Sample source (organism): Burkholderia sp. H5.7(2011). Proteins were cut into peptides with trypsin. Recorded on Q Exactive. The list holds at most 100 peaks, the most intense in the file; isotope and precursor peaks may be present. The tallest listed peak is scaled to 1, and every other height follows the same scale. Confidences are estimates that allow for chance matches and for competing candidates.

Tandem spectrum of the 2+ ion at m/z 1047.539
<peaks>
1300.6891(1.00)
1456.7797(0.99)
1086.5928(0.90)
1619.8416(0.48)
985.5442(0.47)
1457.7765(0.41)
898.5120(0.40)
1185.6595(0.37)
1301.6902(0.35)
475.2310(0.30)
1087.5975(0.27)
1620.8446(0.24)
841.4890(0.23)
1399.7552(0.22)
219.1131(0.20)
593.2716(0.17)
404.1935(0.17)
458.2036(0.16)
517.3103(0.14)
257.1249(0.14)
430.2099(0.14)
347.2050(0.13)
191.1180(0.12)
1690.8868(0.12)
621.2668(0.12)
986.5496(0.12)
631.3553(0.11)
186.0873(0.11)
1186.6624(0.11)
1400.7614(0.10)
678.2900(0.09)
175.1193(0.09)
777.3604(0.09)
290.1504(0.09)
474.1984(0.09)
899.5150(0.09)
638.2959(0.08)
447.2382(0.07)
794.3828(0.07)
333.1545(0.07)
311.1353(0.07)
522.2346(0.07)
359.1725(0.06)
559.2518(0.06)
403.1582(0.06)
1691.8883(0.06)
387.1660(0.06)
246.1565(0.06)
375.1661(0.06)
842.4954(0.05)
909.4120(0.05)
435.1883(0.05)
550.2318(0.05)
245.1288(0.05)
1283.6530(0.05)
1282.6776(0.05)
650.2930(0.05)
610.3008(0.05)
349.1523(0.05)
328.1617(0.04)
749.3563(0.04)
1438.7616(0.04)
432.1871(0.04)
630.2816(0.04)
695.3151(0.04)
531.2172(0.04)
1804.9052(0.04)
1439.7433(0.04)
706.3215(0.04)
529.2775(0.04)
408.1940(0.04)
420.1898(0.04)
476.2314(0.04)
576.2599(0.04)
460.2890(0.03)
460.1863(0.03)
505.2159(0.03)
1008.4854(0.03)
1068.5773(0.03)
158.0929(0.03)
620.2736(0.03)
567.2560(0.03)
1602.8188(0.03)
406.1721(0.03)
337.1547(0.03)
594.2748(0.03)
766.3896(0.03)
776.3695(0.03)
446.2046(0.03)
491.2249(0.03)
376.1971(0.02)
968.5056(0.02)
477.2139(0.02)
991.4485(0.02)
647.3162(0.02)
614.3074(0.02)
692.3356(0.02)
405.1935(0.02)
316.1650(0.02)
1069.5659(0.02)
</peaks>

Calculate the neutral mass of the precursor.
It is 2093.063 Da, since (m/z − 1.00728) × 2 gives that value.

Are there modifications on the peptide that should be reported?
No, nothing to report.

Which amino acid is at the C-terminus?
R (arginine).

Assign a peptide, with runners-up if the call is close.
AFANAYGVDVTSGPLNGLTAR [0.99]

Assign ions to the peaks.
- 158.0929: y1-NH3
- 175.1193: y1
- 186.0873: int AN
- 191.1180: a2
- 219.1131: b2
- 246.1565: y2
- 257.1249: int ANA
- 290.1504: b3
- 333.1545: int FAN
- 347.2050: y3
- 349.1523: int NAY
- 376.1971: a4
- 387.1660: b4-NH3
- 404.1935: b4
- 405.1935: b4 isotope
- 406.1721: int NAYG
- 420.1898: int ANAY
- 435.1883: int YGVD
- 447.2382: a5
- 458.2036: b5-NH3
- 460.2890: y4
- 475.2310: b5
- 476.2314: b5 isotope
- 517.3103: y5
- 610.3008: a6
- 621.2668: b6-NH3
- 631.3553: y6
- 638.2959: b6
- 678.2900: b7-NH3
- 695.3151: b7
- 766.3896: a8
- 776.3695: b8-H2O
- 777.3604: b8-NH3
- 794.3828: b8
- 841.4890: y8
- 842.4954: y8 isotope
- 898.5120: y9
- 899.5150: y9 isotope
- 909.4120: b9
- 985.5442: y10
- 986.5496: y10 isotope
- 991.4485: b10-NH3
- 1008.4854: b10
- 1068.5773: y11-H2O
- 1069.5659: y11-NH3
- 1086.5928: y11
- 1087.5975: y11 isotope
- 1185.6595: y12
- 1186.6624: y12 isotope
- 1282.6776: y13-H2O
- 1283.6530: y13-NH3
- 1300.6891: y13
- 1301.6902: y13 isotope
- 1399.7552: y14
- 1400.7614: y14 isotope
- 1438.7616: y15-H2O
- 1439.7433: y15-NH3
- 1456.7797: y15
- 1457.7765: y15 isotope
- 1602.8188: y16-NH3
- 1619.8416: y16
- 1620.8446: y16 isotope
- 1690.8868: y17
- 1691.8883: y17 isotope